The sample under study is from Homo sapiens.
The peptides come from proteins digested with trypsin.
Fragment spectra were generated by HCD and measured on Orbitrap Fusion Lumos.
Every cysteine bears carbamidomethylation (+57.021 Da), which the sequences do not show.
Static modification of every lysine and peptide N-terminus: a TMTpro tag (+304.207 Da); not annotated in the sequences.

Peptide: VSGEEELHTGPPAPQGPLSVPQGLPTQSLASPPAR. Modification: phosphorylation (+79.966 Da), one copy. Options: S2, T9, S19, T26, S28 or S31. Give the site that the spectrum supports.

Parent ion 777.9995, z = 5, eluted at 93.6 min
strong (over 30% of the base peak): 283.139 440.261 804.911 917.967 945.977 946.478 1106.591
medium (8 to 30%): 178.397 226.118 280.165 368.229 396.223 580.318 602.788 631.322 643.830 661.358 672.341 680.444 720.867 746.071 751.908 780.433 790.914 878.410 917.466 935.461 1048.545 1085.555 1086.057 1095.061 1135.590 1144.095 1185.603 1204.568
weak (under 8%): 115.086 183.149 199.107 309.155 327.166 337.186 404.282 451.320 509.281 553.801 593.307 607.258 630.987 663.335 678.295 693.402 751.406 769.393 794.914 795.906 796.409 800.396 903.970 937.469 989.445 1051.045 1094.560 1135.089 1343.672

The modification is located at S31, i.e. VSGEEELHTGPPAPQGPLSVPQGLPTQSLAS[+79.9663]PPAR. Compatible with y_5 at 607.258 and y_6 at 678.295: S31. Not compatible: S28. Localization to S31 is in line with y_5 at 607.258, y_6 at 678.295 and y_8 at 878.410; localization to T26 is not. The modification must be on S31, not on S19, to fit y_11 2+ at 602.788, y_8 at 878.410 and y_11 at 1204.568.

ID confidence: 99%
Ions assigned: 199.107 [int PT], 226.118 [int PQ], 283.139 [int PQG], 309.155 [int PTQ-H2O], 327.166 [int PTQ], 396.223 [int QGPL], 404.282 [b_1], 440.261 [y_4], 509.281 [y_5-H3PO4], 553.801 [y_11-H3PO4 2+], 580.318 [y_6-H3PO4], 593.307 [b_8 2+], 602.788 [y_11 2+], 607.258 [y_5], 643.830 [b_9 2+], 663.335 [b_10-H2O 2+], 672.341 [b_10 2+], 678.295 [y_6], 693.402 [y_7-H3PO4], 720.867 [b_11 2+], 751.406 [y_15-H3PO4 2+], 751.908 [y_15-H3PO4 2+ isotope], 769.393 [b_12 2+], 780.433 [y_8-H3PO4], 795.906 [b_13-H2O 2+], 796.409 [b_13-H2O 2+ isotope], 800.396 [y_15 2+], 804.911 [b_13 2+], 878.410 [y_8], 917.466 [b_15 2+], 917.967 [b_15 2+ isotope], 935.461 [b_6], 937.469 [b_16-NH3 2+], 945.977 [b_16 2+], 946.478 [b_16 2+ isotope], 989.445 [y_9-NH3], 1048.545 [b_7], 1051.045 [b_18 2+], 1085.555 [b_19-H2O 2+], 1086.057 [b_19-NH3 2+], 1094.560 [b_19 2+], 1095.061 [b_19 2+ isotope], 1106.591 [y_11-H3PO4], 1135.089 [b_20-H2O 2+], 1135.590 [b_20-NH3 2+], 1144.095 [b_20 2+], 1185.603 [b_8], 1204.568 [y_11], 1343.672 [b_10]